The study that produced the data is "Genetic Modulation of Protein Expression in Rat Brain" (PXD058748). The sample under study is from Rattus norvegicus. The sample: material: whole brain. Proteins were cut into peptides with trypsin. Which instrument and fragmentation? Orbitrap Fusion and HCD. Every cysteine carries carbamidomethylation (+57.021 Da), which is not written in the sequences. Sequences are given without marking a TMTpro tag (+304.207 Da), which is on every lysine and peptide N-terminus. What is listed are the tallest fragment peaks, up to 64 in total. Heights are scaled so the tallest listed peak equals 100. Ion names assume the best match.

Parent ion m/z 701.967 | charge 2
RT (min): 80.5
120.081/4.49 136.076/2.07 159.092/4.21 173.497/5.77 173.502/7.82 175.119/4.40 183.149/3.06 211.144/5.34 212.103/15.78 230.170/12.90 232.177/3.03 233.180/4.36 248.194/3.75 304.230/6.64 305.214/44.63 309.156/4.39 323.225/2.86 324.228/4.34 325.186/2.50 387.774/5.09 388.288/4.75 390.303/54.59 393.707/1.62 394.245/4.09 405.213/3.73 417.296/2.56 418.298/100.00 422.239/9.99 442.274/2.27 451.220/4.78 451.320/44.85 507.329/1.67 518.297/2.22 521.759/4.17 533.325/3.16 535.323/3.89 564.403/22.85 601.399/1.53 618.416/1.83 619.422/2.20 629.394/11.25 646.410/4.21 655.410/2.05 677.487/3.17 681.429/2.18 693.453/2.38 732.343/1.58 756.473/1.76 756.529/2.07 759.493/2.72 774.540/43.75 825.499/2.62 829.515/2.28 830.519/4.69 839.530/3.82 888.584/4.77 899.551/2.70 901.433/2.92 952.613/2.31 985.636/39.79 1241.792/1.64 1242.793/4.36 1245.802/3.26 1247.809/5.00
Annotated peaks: 451.320 (y1), 564.403 (y2), 677.487 (y3), 774.540 (y4), 387.774 (y4++), 888.584 (y5), 985.636 (y6), 418.298 (b1), 629.394 (b3), 839.530 (b5), 952.613 (b6), 756.529 (y4-H2O), 390.303 (a1), 601.399 (a3), 693.453 (precursor-NH3++), 183.149 (internal PL-CO), 211.144 (internal PL), 212.103 (internal PN), 309.156 (internal PNP), 324.228 (internal PLL), 325.186 (internal NPL), 422.239 (internal PNPL), 535.323 (internal PNPLL), 305.214 (intact tag)
Sequence: IPNPLLK - 99%
Modifications: only the fixed ones | Formula: C54[13C]14H117N11[15N]4O15 | Calculated monoisotopic mass: 1401.9205 Da | Explained intensity: 75% | Protein match: Protein phosphatase 1 regulatory subunit 1A (Ppp1r1a, P19103) | Residues: 55-61 | Order not shown by the fragments: none